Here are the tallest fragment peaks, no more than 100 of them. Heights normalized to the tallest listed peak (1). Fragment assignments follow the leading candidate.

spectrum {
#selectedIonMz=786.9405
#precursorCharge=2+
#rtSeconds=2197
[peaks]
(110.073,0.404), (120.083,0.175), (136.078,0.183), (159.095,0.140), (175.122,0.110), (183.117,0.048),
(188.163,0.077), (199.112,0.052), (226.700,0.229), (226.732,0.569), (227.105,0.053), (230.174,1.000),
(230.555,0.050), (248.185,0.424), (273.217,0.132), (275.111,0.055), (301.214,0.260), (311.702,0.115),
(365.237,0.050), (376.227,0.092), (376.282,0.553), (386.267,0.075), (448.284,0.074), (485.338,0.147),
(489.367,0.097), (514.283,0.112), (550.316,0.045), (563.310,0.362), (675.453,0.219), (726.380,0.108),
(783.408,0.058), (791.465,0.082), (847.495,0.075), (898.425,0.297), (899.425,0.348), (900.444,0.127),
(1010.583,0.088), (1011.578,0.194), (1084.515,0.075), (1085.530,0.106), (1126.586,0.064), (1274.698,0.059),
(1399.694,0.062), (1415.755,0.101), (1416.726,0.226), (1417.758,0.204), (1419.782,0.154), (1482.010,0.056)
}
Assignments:
120.08 → immonium F
136.08 → immonium Y
159.10 → immonium W
230.17 → whole tag
273.22 → a1
301.21 → b1
376.28 → y1
448.28 → b2
489.37 → y2
563.31 → b3
675.45 → y3
726.38 → b4
783.41 → b5
847.50 → y5
898.43 → b6
1010.58 → y6
1084.52 → b7
Proposed sequence: (tmt)-AFDYGDWIK(tmt)
Match confidence: almost certain
Alternative assignments: nothing close
PTMs: a TMT 6/10/11-plex tag on the N-terminus and a TMT 6/10/11-plex tag on K9; Molecular formula: C70[13C]8H111N13[15N]2O19; Calculated mass: 1571.8390 Da; Error: +17.5 ppm; Bond coverage: 8 of 8; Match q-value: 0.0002; Precursor neutral mass: 1571.866 Da

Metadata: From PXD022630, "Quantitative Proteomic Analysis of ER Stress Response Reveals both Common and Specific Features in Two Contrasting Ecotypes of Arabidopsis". Sample from Arabidopsis thaliana. Recorded for this sample: material: whole seedlings. Enzymatic digestion was performed using trypsin. The fragmentation method was HCD, and the measurements were made on Q Exactive.